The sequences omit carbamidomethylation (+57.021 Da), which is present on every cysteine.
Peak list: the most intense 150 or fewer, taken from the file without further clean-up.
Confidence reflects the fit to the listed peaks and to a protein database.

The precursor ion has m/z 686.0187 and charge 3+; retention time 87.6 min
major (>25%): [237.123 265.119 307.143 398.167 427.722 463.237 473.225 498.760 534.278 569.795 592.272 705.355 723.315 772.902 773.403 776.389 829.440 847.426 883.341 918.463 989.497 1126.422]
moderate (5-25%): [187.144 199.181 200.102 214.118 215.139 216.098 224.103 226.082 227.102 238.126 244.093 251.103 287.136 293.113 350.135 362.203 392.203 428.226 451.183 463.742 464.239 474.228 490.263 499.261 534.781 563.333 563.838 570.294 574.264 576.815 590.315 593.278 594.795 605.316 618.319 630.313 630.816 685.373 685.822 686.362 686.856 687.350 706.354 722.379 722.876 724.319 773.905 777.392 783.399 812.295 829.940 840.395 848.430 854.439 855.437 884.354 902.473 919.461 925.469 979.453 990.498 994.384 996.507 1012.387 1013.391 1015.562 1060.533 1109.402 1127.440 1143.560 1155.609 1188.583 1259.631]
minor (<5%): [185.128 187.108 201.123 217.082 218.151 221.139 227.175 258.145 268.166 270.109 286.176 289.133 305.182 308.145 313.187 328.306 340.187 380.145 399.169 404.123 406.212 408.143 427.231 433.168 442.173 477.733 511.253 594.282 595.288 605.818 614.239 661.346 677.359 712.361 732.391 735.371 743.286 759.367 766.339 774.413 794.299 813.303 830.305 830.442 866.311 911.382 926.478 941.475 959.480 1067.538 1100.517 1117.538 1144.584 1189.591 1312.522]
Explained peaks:
y2 +AK: 218.15
y3 +S: 305.18
y4 +G: 362.20
y5 +Q: 490.26
y6 +Q: 618.32
y7 +S: 705.36
y8 +A: 776.39
y9 +A: 847.43
y10 +A: 918.46
y11 +A: 989.50
y12 +A: 1060.53
b2 +LA: 185.13
b3 +Q: 313.19
b7: 712.36
b8 +A: 783.40
b9 +A: 854.44
b10 +A: 925.47
b11 +A: 996.51
b12 +A: 1067.54
y2-NH3: 201.12
y5-NH3(2+): 237.12
y8-NH3: 759.37
y18-NH3(2+): 735.37
int. AAA: 214.12
int. GSA: 216.10
int. ASQ: 287.14
y7 M+1: 706.35
y8 M+1: 777.39
y9 M+1: 848.43
b9 M+1: 855.44
y10 M+1: 919.46
b10 M+1: 926.48
y11 M+1: 990.50
Possible identities:
* LAQQQ[+0.9840]AAAAAAAAAAASQQGSAK: tentative
* LAQQ[+0.9840]QAAAAAAAAAAASQQGSAK: speculative
* LAQ[+0.9840]QQAAAAAAAAAAASQQGSAK: speculative
Organism: Homo sapiens | Neutral mass: 2055.034 Da

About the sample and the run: Taxon: Homo sapiens. Proteins were subjected to digestion with trypsin. Ion dissociation was performed by HCD.